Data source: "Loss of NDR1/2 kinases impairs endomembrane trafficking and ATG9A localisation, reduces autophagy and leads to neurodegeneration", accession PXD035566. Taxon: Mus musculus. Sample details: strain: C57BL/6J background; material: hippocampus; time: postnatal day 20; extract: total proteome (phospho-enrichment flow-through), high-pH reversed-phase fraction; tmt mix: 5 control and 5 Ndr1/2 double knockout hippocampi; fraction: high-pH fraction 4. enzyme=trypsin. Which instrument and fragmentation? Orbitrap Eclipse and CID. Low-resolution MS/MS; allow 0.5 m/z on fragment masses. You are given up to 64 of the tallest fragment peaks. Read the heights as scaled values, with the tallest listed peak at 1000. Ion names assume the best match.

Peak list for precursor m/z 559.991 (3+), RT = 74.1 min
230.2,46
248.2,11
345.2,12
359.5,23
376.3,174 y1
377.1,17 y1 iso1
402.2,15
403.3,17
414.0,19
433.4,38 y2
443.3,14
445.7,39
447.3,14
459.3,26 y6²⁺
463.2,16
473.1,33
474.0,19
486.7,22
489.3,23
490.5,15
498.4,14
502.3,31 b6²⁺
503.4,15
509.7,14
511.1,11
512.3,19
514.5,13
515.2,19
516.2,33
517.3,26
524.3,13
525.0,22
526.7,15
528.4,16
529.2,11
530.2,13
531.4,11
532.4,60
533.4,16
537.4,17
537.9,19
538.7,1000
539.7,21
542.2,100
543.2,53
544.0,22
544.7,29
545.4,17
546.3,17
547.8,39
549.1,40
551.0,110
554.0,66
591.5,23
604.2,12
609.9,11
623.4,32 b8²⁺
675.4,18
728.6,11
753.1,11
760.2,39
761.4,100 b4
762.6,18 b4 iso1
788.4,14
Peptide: (tmt)-DRM(ox)LEILEGK(tmt)
Conf.: 98%
Chemical formula: C67[13C]8H130N16[15N]2O22S; Theoretical neutral mass: 1676.9537 Da; Matched intensity: 16%; Bonds covered: 4 of 9; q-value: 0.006; Taxon: Mus musculus; Precursor neutral mass: 1676.951 Da; Order not shown by the fragments: D1-L4, E5-I6, L7-E8